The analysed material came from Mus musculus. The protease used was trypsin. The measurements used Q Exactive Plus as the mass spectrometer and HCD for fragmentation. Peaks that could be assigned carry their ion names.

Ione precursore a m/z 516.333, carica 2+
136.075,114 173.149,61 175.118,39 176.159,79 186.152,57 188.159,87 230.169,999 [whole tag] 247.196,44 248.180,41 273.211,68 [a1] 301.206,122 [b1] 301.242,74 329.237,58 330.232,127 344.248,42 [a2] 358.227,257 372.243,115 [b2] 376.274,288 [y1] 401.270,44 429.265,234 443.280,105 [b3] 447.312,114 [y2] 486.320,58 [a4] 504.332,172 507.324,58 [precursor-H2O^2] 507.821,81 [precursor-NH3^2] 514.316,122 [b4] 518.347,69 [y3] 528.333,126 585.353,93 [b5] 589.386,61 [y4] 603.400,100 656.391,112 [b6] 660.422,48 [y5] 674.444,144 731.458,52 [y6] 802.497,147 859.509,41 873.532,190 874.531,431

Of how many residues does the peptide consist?
Peptide length = 7 residues.

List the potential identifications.
[+229.1629]-AAAAAAK[+229.1629] [secure]